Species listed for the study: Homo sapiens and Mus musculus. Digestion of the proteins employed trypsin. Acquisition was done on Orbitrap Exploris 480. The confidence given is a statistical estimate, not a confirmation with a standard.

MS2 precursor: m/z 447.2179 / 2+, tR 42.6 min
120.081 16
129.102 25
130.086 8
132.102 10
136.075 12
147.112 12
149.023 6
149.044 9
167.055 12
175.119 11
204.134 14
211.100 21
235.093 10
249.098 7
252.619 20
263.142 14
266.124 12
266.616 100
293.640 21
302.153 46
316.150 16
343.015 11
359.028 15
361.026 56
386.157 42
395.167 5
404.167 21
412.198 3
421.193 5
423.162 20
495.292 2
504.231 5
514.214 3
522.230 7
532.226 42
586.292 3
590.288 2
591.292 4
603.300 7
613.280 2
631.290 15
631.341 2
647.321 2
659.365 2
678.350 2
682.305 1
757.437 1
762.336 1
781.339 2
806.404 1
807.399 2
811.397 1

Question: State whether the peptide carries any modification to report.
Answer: The answer is no.

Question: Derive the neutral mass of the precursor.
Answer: 892.421 Da, found by subtracting 1.00728 from the m/z and multiplying the difference by 2.

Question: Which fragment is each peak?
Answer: y1+ +L = 132.102; y2+ +M = 263.142; b3+ +HEH = 404.167; b4+ +Q = 532.226; b4++ = 266.616; b5+ +V = 631.290; b5++ = 316.150; b6+ +M = 762.336; b2-H2O+ = 249.098; b3-H2O+ = 386.157; b4-H2O+ = 514.214; b5-H2O+ = 613.280; a4+ = 504.231; a5+ = 603.300; internal EHQ = 395.167

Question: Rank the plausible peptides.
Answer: {"HEHQVML": "85%"}

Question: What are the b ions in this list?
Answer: b3, b4, b5 and b6.

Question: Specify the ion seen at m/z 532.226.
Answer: It is b4+ at m/z 532.226: the first 4 residues (HEHQ), charge 1+.